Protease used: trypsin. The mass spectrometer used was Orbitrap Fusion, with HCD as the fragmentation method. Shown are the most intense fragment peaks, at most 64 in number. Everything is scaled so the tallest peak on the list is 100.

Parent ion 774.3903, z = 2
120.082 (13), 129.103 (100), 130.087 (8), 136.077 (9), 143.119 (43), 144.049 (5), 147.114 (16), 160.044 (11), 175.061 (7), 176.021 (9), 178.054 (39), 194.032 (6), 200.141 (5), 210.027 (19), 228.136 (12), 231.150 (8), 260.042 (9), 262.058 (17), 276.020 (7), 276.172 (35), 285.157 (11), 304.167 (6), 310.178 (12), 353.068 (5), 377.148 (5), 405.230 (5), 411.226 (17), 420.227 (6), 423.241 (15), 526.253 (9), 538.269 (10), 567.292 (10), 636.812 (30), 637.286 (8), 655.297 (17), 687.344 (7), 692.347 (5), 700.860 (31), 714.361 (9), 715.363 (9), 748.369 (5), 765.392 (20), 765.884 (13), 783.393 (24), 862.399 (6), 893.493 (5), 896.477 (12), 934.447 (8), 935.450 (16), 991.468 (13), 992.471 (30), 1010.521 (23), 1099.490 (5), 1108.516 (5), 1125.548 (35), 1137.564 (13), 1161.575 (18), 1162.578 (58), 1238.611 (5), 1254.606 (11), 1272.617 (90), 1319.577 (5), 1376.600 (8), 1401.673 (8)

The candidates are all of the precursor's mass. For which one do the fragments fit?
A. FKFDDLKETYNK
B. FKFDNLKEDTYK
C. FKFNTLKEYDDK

FKFDNLKEDTYK, option B. Matches (b and y ions) = 10 for A, 20 for B and 8 for C.

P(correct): 99%
Explained peaks:
- y1, 147.114
- y2, 310.178
- y3, 411.226
- y4, 526.253
- y5, 655.297
- y6, 783.393
- y7, 896.477
- y8, 1010.521
- y9, 1125.548
- y10, 1272.617
- y10^2+, 636.812
- y11^2+, 700.860
- b2, 276.172
- b3, 423.241
- b4, 538.269
- b6, 765.392
- b7, 893.493
- b9, 1137.564
- b10, 1238.611
- b11, 1401.673
- y1-18, 129.103
- y1-17, 130.087
- y5-18, 637.286
- y9-17, 1108.516
- y10-18, 1254.606
- y11-17^2+, 692.347
- b3-18, 405.230
- b6-17, 748.369
- p-17^2+, 765.884
- int NL-28, 200.141
- int NL, 228.136
- int FDN, 377.148
- imm(F), 120.082
- imm(Y), 136.077